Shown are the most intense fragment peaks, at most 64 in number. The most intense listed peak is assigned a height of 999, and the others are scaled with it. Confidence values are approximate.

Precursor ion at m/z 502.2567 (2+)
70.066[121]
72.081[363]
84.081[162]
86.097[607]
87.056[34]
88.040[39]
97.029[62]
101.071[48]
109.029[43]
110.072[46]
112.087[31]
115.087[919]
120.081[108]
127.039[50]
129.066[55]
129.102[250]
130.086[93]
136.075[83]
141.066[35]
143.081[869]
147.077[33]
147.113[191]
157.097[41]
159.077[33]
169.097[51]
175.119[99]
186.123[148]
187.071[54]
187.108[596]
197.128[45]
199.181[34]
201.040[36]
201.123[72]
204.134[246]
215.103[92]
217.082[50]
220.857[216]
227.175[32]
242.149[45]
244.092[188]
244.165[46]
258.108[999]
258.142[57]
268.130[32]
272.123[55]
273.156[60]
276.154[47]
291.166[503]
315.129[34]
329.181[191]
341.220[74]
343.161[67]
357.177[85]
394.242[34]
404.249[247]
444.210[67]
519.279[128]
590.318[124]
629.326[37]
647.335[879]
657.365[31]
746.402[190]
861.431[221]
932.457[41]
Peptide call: AADVGADLSGK, 99%
PTMs: none; Chemical formula: C41H70N12O17; Theoretical neutral mass: 1002.4982 Da; Explained intensity: 84%; Backbone bonds with an ion: 9 of 10; Species: Plasmodium falciparum; Residues whose order the peaks leave open: none
Peak identities: Imm-V 72.08; Imm-K-17 84.08; Imm-L/I 86.10; Imm-D 88.04; int(GA-28) 101.07; a2 115.09; int(GA) 129.07; y1-18 129.10; y1-17 130.09; b2 143.08; y1 147.11; int(VG) 157.10; int(AD-28) 159.08; y2-18 186.12; int(AD) 187.07; y2-17 187.11; int(LS) 201.12; y2 204.13; int(DV) 215.10; int(GAD) 244.09; b3 258.11; int(LSG) 258.14; int(DVG) 272.12; y3-18 273.16; y3 291.17; a4 329.18; int(ADVG) 343.16; b4 357.18; y4 404.25; y5 519.28; y6 590.32; y7-18 629.33; y7 647.34; y8 746.40; y9 861.43

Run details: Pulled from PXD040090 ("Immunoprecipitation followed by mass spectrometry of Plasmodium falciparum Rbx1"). The sample comes from Plasmodium falciparum 3D7. Experimental condition: treatment: Myc-Trap immunoprecipitation; extract: anti-Myc immunoprecipitate eluate. Peptides were generated by digestion with trypsin. Acquisition details: instrument Q Exactive HF, fragmentation HCD.